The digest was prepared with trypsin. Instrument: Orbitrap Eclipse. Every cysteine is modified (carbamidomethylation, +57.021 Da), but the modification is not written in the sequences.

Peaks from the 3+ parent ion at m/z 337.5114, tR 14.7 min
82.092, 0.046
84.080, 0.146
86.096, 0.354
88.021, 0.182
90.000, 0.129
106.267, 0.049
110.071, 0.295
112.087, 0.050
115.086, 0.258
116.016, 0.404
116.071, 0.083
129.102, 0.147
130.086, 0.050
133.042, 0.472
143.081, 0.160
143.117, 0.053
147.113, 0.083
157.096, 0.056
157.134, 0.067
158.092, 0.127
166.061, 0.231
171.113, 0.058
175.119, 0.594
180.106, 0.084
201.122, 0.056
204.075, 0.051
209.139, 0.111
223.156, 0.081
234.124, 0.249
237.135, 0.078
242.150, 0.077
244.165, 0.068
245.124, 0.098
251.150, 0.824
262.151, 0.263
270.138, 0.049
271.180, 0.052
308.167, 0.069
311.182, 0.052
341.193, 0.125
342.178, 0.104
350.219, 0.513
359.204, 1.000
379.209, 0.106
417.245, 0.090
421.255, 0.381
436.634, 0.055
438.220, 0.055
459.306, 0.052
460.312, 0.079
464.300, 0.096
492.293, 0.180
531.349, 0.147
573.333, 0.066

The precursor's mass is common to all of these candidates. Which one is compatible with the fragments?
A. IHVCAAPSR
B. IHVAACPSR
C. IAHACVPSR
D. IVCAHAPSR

Choice B, IHVAACPSR. Ion matches (b and y): 6 for A, 8 for B, 4 for C and 4 for D.

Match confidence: firm
Peak labels:
ion	m/z
Imm-L/I	86.096
Imm-H	110.071
Imm-R-NH3	112.087
AA-CO internal	115.086
Imm-C(cam)	133.042
AA internal	143.081
VA-CO internal	143.117
y1-NH3	158.092
VA internal	171.113
y1	175.119
y3^2+	180.106
HV-CO internal	209.139
a2	223.156
HV internal	237.135
VAA internal	242.150
y2-NH3	245.124
b2	251.150
y2	262.151
y3-H2O	341.193
y3-NH3	342.178
b3	350.219
y3	359.204
HVAA internal	379.209
b4	421.255
a5	464.300
b5	492.293